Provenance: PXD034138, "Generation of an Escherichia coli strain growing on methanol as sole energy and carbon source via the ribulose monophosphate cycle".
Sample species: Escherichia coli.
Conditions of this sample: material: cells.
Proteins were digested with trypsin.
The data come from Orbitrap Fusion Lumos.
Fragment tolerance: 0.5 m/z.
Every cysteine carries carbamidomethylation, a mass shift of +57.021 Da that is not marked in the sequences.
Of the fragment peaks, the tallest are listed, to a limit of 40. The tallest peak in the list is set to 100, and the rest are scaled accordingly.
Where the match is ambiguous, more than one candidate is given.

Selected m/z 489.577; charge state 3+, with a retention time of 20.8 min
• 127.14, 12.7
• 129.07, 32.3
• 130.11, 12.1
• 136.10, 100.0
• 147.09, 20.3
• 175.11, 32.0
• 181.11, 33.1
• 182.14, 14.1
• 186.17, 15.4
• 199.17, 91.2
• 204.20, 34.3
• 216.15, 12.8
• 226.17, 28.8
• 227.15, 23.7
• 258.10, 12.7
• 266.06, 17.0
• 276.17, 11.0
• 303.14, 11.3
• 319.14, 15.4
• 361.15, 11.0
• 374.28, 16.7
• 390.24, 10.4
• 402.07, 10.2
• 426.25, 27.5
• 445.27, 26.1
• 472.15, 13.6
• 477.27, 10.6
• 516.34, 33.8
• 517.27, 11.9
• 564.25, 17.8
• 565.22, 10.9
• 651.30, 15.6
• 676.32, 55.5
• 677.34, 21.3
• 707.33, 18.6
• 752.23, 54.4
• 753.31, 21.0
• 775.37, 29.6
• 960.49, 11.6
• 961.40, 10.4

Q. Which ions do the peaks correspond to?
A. 175.11 y(1) | 303.14 y(2) | 374.28 y(3) | 445.27 y(4) | 516.34 y(5) | 676.32 y(6) | 226.17 y(6)^3 | 775.37 y(7) | 960.49 y(9) | 564.25 b(5) | 136.10 Imm-Y | 517.27 y(5) 13C | 677.34 y(6) 13C

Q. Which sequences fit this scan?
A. YQNTGQVCAAAKR
Chance of being right: 99%
Close rivals: n/a

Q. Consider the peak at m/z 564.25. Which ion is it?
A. m/z: 564.25 | Ion: b(5) | Description: the first 5 residues (YQNTG), charge 1+